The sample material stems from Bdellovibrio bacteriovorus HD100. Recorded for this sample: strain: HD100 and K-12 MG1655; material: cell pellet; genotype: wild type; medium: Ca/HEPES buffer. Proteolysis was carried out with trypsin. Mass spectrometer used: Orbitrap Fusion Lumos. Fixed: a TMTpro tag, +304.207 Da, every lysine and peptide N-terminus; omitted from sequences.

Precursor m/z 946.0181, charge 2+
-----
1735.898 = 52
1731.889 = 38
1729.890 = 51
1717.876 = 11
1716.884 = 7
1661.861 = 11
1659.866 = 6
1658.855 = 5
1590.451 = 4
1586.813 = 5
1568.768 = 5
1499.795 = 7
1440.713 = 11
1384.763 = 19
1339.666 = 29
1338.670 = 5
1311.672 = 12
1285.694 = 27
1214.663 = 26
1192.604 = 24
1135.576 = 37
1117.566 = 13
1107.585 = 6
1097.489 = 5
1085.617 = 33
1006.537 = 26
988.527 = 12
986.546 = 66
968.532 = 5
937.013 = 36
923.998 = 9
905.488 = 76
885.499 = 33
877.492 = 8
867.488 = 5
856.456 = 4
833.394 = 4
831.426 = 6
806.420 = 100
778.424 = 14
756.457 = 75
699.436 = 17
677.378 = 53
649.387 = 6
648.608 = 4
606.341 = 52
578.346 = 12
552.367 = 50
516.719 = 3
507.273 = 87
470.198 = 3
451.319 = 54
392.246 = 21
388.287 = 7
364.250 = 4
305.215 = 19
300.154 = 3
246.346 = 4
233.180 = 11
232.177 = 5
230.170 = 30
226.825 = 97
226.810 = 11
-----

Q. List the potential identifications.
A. SDVAEVTEGFTK
Est. probability: 99%
Next best: none found

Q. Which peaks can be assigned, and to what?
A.
- 300.154: VAE internal
- 305.215: tag ion
- 364.250: a1
- 392.246: b1
- 451.319: y1
- 507.273: b2
- 552.367: y2
- 578.346: a3
- 606.341: b3
- 649.387: a4
- 677.378: b4
- 699.436: y3
- 756.457: y4
- 778.424: a5
- 806.420: b5
- 867.488: y5-H2O
- 877.492: a6
- 885.499: y5
- 905.488: b6
- 937.013: precursor-H2O²⁺
- 968.532: y6-H2O
- 986.546: y6
- 988.527: b7-H2O
- 1006.537: b7
- 1085.617: y7
- 1107.585: a8
- 1117.566: b8-H2O
- 1135.576: b8
- 1192.604: b9
- 1214.663: y8
- 1285.694: y9
- 1311.672: a10
- 1339.666: b10
- 1384.763: y10
- 1440.713: b11
- 1499.795: y11

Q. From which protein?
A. Adenylosuccinate lyase (purB, Q6MLQ8), residues 237 to 248.

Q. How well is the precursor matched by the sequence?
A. Against the calculated m/z of 946.0189, the error is -0.8 ppm.

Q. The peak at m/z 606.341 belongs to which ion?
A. Ion: b3. m/z: 606.341. Corresponds to the first 3 residues (SDV), charge 1+.